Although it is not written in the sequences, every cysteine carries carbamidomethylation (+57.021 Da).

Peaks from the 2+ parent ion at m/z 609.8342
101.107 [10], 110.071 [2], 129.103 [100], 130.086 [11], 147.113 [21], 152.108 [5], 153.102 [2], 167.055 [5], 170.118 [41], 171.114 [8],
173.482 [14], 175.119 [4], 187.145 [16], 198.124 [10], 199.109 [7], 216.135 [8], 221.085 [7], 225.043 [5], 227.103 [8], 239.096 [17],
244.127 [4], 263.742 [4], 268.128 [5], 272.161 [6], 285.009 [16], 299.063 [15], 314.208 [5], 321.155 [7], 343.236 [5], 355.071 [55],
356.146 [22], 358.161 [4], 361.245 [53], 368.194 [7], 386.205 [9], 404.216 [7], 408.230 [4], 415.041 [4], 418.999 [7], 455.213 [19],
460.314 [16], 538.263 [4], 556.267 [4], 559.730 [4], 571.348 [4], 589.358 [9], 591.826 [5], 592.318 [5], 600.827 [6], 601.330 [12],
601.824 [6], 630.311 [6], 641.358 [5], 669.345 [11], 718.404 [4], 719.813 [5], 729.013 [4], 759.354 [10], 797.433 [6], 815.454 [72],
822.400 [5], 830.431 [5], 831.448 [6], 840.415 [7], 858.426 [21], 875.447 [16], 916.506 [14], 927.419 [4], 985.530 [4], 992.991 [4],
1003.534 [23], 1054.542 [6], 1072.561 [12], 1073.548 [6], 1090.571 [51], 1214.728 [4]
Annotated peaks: y1-H2O 129.103 | y6 815.454 | y2 361.245 | y9 1090.571 | y8 1003.534 | int(PEE) 356.146 | b8 858.426 | y1 147.113 | int(PEEV) 455.213 | y3 460.314 | y7 916.506 | b9 1072.561 | int(PEEVK[+86.0368]) 669.345 | y1-NH3 130.086 | b2-H2O 198.124 | b7 759.354 | a1 101.107 | y4 589.358 | b4-H2O 386.205 | b2 216.135 | int(PE) 227.103 | b2-NH3 199.109 | b4 404.216 | b8-H2O 840.415 | y9-NH3 1073.548 | b6 630.311 | p-H2O(2+) 600.827 | b9-H2O 1054.542 | y2-H2O 343.236 | int(VK[+86.0368]) 314.208 | a8 830.431 | y4-H2O 571.348 | y6(2+) 408.230 | int(EEV) 358.161 | y5 718.404 | y8-H2O 985.530
What it could be: {"KSSTPEEVK[+86.0368]K": "good"}
Molecular formula: C52H91N13O20
Calculated monoisotopic mass: 1217.6503 Da
Error: +2.9 ppm
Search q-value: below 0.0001
Neutral mass: 1217.654 Da

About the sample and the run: The analysed material came from Mus musculus. Proteins were proteolysed with trypsin. The instrument in this experiment was Q Exactive Plus; ions were fragmented by HCD.